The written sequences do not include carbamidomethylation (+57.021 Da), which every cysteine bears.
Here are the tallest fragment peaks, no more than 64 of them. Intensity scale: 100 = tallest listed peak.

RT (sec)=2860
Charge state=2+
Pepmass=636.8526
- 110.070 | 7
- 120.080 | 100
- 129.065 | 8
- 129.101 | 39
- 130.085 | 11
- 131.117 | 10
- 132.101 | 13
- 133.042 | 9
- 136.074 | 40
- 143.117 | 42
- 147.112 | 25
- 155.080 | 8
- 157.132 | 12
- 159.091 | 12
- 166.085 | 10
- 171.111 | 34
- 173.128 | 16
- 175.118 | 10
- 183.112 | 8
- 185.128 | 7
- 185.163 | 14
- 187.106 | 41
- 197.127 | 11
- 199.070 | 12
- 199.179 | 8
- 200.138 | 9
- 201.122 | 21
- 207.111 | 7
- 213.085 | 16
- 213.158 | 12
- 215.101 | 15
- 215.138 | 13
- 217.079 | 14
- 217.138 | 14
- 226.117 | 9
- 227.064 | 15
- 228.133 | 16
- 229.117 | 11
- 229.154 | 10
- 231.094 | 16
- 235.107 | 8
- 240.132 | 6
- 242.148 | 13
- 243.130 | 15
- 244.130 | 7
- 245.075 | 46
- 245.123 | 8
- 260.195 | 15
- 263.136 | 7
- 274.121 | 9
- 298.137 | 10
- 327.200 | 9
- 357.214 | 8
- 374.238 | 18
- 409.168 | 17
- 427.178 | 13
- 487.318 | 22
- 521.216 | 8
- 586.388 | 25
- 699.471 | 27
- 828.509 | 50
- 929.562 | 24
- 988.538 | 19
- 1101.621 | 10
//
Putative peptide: EDVTEIVLNLK
Certainty: almost certain, 99%
Modifications: none | Molecular formula: C56H97N13O20 | Explained intensity: 33% | Bonds covered: 9 of 10 | Observed mass: 1271.691 Da | Order not shown by the fragments: E1-D2
Fragment ions:
y1-H2O+	129.101
y1-NH3+	130.085
y1+	147.112
a2+	217.079
b2-H2O+	227.064
b2+	245.075
y2+	260.195
internal VLN	327.200
y3-NH3+	357.214
y3+	374.238
b4-H2O+	427.178
y4+	487.318
y5+	586.388
y6+	699.471
y7+	828.509
y8+	929.562

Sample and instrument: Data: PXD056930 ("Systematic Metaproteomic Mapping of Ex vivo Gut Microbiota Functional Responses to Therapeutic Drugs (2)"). Protein cleavage by trypsin. MS2 spectra: HCD, acquired on Orbitrap Exploris 480.